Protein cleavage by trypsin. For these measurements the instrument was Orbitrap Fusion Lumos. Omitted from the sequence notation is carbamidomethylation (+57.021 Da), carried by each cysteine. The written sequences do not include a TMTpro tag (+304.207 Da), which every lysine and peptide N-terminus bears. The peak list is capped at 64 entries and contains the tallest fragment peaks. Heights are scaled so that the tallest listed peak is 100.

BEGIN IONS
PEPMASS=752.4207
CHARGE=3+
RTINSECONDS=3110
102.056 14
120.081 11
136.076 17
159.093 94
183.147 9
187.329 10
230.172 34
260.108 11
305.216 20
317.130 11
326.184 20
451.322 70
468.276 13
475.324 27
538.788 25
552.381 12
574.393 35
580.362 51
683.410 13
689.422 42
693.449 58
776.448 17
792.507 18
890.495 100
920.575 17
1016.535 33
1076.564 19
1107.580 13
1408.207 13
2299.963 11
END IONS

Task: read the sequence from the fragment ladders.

The precursor's neutral mass is 2254.240 Da, given m/z 752.4207 and charge 3+.

y series from the C-terminal end, starting value H2O + H+ (19.018):
y1 451.322: +432.304 = K(+304.21)
y2 580.362: +129.040 = E
y3 693.449: +113.087 = L/I
y4 792.507: +99.058 = V
y ion 920.575: +128.068 = a gap (could be Q, or A + G, in either order)
From the end of the y ladder to the whole peptide (MH+): 1334.67 = a stretch of undetermined residues

Here is the b series, read from the N-terminus and starting from a proton (1.007):
b2 475.324: +474.317 = a gap (could be A + V, or G + L/I, after taking off the terminal +304.21, in either order)
b3 574.393: +99.069 = V
b4 689.422: +115.029 = D
b5 776.448: +87.026 = S
b6 890.495: +114.047 = N
b7 1076.564: +186.069 = W

b 1076.564 plus y 920.575 differs from the neutral mass plus two protons by 259.12 = a gap (could be C(+57.02) + V, or M + Q, in either order)

Together the steps give [474.317 Da]VDSNW[259.12 Da][128.068 Da]VLEK, with each open stretch written as its mass. Each L may be isoleucine.

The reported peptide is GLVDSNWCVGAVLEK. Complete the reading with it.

(+304.21)-GL weighs 474.313, for the gap of 474.317.
C(+57.02)V weighs 259.099, for the gap of 259.12.
GA weighs 128.059, for the gap of 128.068.
Whole peptide: calculated 2254.228 Da, measured 2254.240.

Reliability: almost certain
Fragment annotation: 102.056 -> imm(E); 159.093 -> imm(W); 260.108 -> internal CV; 305.216 -> cleaved tag; 317.130 -> internal CVG; 451.322 -> y1; 475.324 -> b2; 574.393 -> b3; 580.362 -> y2; 689.422 -> b4; 693.449 -> y3; 776.448 -> b5; 792.507 -> y4; 890.495 -> b6; 920.575 -> y6; 1076.564 -> b7